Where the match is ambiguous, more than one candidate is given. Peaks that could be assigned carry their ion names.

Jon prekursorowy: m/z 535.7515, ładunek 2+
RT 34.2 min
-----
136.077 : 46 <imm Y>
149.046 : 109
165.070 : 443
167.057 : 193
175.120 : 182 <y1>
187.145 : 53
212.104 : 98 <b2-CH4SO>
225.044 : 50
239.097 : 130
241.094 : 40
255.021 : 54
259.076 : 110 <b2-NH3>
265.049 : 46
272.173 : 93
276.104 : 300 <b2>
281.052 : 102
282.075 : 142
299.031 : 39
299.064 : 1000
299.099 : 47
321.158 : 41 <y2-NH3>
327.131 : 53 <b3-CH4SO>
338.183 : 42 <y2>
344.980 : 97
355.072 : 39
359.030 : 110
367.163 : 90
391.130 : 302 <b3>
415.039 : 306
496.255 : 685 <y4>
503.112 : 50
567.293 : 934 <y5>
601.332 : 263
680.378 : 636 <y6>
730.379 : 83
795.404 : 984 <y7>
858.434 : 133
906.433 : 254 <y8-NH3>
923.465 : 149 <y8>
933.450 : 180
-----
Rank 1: M[Oxidation]QDLAGTYR - 0.99
Calculated mass: 1069.4862 Da
Mass error: +2.1 ppm
Explained intensity: 55%
Cleavages seen: 7 of 8
Residues whose order the peaks leave open: G6-T7

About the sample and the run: Taxonomy: Homo sapiens. The peptide ions were fragmented by HCD.